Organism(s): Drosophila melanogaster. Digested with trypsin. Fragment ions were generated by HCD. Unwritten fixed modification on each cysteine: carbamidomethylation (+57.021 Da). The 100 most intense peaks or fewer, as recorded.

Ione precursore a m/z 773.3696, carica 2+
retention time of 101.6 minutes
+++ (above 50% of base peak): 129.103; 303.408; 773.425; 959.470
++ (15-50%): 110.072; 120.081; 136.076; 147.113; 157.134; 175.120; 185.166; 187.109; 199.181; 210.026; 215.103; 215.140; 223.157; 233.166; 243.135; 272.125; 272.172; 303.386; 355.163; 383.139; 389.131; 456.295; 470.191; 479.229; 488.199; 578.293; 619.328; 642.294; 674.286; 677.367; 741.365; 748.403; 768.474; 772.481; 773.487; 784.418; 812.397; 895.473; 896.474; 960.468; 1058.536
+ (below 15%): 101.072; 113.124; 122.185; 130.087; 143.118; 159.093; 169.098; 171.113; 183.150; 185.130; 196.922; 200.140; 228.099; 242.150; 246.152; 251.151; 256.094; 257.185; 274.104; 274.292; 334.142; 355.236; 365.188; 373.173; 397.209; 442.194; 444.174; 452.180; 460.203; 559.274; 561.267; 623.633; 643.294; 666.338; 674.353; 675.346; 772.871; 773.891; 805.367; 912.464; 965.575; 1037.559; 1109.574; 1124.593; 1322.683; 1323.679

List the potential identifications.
{"VDGTDVFAVYNAM[Oxidation]K": "99%"}

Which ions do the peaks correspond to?
imm. F (120.081), y1-H2O+ (129.103), y1-NH3+ (130.087), imm. Y (136.076), y1+ (147.113), a2+ (187.109), b2+ (215.103), DGT-H2O internal (256.094), b3+ (272.125), DGT internal (274.104), b4-H2O+ (355.163), y3+ (365.188), b4+ (373.173), DGTD internal (389.131), a5+ (460.203), b5-H2O+ (470.191), y4+ (479.229), b5+ (488.199), y5-CH4SO+ (578.293), y5+ (642.294), y5+ isotope (643.294), y6-CH4SO+ (677.367), y6+ (741.365), y7-CH4SO+ (748.403), b8+ (805.367), y7+ (812.397), y8-CH4SO+ (895.473), y8-CH4SO+ isotope (896.474), y8+ (959.470), y8+ isotope (960.468), y9+ (1058.536), y10-CH4SO+ (1109.574)

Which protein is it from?
2-oxoisovalerate dehydrogenase subunit alpha (Bckdha, Q9VHB8), residues 292 to 305.

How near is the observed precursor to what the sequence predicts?
Against the calculated m/z of 773.3663, the error is +4.2 ppm.

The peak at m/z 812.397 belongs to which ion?
At m/z 812.397: y7+, corresponding to the last 7 residues (AVYNAMK), charge 1+.

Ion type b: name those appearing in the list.
b2, b3, b4, b5 and b8.